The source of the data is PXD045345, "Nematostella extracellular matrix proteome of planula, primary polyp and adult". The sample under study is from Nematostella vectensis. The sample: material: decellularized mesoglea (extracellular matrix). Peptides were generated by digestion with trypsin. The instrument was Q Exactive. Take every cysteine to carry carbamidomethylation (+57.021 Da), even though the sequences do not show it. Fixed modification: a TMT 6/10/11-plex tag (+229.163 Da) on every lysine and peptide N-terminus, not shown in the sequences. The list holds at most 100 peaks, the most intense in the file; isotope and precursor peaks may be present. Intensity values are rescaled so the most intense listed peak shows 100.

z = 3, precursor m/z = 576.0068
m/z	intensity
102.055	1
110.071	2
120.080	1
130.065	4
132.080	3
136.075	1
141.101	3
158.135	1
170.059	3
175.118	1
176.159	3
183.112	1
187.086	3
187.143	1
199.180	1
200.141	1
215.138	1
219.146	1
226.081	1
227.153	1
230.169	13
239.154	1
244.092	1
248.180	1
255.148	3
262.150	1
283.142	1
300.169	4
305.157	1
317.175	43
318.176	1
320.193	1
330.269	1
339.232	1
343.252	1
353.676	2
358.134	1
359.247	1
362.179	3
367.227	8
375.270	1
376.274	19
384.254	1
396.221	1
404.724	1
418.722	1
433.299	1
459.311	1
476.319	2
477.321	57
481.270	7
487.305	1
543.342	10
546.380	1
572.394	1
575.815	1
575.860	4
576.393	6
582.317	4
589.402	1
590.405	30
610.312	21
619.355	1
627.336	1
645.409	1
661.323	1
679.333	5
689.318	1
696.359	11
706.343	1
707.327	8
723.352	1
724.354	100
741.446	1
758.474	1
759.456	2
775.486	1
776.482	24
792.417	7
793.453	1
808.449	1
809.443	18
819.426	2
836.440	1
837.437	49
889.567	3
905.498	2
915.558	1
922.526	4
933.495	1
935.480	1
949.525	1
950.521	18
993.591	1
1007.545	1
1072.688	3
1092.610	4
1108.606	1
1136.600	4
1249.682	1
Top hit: HNENLLWITK
Chance of being right: 99%
Elemental formula: C74[13C]8H130N18[15N]2O20
Precursor mass error: +0.4 ppm
Explained intensity: 75%
Backbone bonds with an ion: 9 of 9
Protein: Uncharacterized protein (NEMVEDRAFT_v1g243073, A7S5V7)
Interpreted peaks: 102.055 [immonium E] | 110.071 [immonium H] | 187.143 [int IT-28] | 215.138 [int IT] | 226.081 [int NE-18] | 230.169 [whole tag] | 244.092 [int NE] | 300.169 [int LW] | 339.232 [a1] | 353.676 [b4-18^2+] | 358.134 [int NEN] | 359.247 [y1-17] | 367.227 [b1] | 376.274 [y1] | 459.311 [y2-18] | 477.321 [y2] | 481.270 [b2] | 572.394 [y3-18] | 582.317 [a3] | 590.405 [y3] | 610.312 [b3] | 696.359 [a4] | 706.343 [b4-18] | 707.327 [b4-17] | 724.354 [b4] | 758.474 [y4-18] | 759.456 [y4-17] | 776.482 [y4] | 809.443 [a5] | 819.426 [b5-18] | 837.437 [b5] | 889.567 [y5] | 922.526 [a6] | 933.495 [b6-17] | 950.521 [b6] | 1108.606 [a7] | 1136.600 [b7] | 1249.682 [b8]